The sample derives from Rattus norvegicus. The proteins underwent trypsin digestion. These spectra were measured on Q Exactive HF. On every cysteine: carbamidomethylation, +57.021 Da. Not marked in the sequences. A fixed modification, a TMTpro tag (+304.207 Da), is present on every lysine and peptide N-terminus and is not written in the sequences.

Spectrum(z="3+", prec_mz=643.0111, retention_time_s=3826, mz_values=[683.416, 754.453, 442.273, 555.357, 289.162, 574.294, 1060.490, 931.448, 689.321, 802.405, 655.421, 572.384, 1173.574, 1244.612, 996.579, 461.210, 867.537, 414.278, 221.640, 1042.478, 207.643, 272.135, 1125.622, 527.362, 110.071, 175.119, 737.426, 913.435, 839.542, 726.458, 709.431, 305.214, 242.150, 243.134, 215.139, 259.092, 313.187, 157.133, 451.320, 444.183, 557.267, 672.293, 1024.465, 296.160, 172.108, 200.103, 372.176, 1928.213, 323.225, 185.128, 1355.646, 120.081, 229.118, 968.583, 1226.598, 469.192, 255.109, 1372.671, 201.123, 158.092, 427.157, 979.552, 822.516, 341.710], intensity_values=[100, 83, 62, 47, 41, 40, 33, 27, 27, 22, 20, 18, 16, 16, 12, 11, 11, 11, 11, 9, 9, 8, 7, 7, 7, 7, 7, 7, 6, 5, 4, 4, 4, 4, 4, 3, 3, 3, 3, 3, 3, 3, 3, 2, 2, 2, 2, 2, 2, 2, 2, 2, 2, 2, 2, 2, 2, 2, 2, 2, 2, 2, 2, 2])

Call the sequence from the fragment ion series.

The precursor is at m/z 643.0111, its charge is 3+, and its neutral mass is 1926.011 Da.

y ladder (C-terminus first), start = water + proton (19.018):
y1 175.119: +156.101 = R
y2 289.162: +114.043 = N
y4 461.210: +172.048 = a mass that would fit D + G
y5 574.294: +113.084 = L/I
y6 689.321: +115.027 = D
y7 802.405: +113.084 = L/I
y8 931.448: +129.043 = E
y9 1060.490: +129.042 = E
y10 1173.574: +113.084 = L/I
y11 1244.612: +71.038 = A
y12 1372.671: +128.059 = Q
How far from the last y ion to MH+? 554.35 = a mass that would fit H + L/I, after taking off the terminal +304.21

We read the b series from the N-terminus, starting from a proton (1.007):
b1 442.273: +441.266 = H with the terminal +304.21
b2 555.357: +113.084 = L/I
b3 683.416: +128.059 = Q
b4 754.453: +71.037 = A
b5 867.537: +113.084 = L/I
b6 996.579: +129.042 = E
b7 1125.622: +129.043 = E

Putting the steps together: HLQALEELDL[172.048]NR. This is not a full sequence. Mass does not tell L from I, so L stands for either.

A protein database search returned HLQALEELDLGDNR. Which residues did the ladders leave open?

The gap of 172.048 is GD, calculated 172.048.
The whole peptide comes to 1926.013 Da, against 1926.011 measured.

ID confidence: 0.99
Fragment ions: {"110.071": "imm. H", "157.133": "int AL-CO", "158.092": "y1-NH3", "172.108": "int QA-CO", "175.119": "y1", "185.128": "int AL", "200.103": "int QA", "201.123": "int LD-CO", "215.139": "int LE-CO", "221.640": "b1++", "229.118": "int LD", "242.150": "int LQ", "243.134": "int LE", "259.092": "int EE", "272.135": "y2-NH3", "289.162": "y2", "305.214": "whole tag", "313.187": "int LQA", "372.176": "int LEE", "414.278": "a1", "442.273": "b1", "444.183": "y4-NH3", "461.210": "y4", "527.362": "a2", "555.357": "b2", "557.267": "y5-NH3", "574.294": "y5", "655.421": "a3", "672.293": "y6-NH3", "683.416": "b3", "689.321": "y6", "726.458": "a4", "737.426": "b4-NH3", "754.453": "b4", "802.405": "y7", "839.542": "a5", "867.537": "b5", "913.435": "y8-H2O", "931.448": "y8", "968.583": "a6", "979.552": "b6-NH3", "996.579": "b6", "1042.478": "y9-H2O", "1060.490": "y9", "1125.622": "b7", "1173.574": "y10", "1226.598": "y11-H2O", "1244.612": "y11", "1355.646": "y12-NH3", "1372.671": "y12"}